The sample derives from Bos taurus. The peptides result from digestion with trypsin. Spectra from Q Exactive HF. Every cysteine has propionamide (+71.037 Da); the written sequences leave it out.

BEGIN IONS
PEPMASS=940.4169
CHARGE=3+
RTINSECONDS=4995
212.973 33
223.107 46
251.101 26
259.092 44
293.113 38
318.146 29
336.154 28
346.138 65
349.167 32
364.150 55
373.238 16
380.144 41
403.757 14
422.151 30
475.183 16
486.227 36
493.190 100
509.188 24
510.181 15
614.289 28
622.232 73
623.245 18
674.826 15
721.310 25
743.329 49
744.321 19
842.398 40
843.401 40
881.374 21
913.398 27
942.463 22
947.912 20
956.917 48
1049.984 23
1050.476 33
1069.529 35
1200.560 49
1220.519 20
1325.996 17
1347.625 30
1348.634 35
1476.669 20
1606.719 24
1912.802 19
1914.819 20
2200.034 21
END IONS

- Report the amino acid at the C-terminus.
  Lysine, K.

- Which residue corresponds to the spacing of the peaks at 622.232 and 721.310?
  The spacing of 99.078 matches valine (V), whose residue mass is 99.068.

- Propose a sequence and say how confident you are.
  (ac)-ASYEEVSVSGYEEFMQVVEQHSDK
ID confidence: high, 99%

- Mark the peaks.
  223.107 SY-28 internal, 251.101 SY internal, 259.092 EE internal, 293.113 YE internal, 336.154 a3, 346.138 b3-18, 349.167 y3, 364.150 b3, 380.144 SYE internal, 422.151 YEE internal, 475.183 b4-18, 486.227 y4, 493.190 b4, 509.188 SYEE internal, 614.289 y5, 622.232 b5, 721.310 b6, 743.329 y6, 842.398 y7, 843.401 y7 13C, 913.398 y15^2, 947.912 y16-18^2, 956.917 y16^2, 1049.984 y18^2, 1050.476 y18^2 13C, 1069.529 y9, 1200.560 y10, 1347.625 y11, 1348.634 y11 13C, 1476.669 y12, 1912.802 y16

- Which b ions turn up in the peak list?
  b3, b4, b5 and b6.

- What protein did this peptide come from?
  Thioredoxin domain-containing protein 17 (TXNDC17, A0AAA9T355), residues 2 to 25.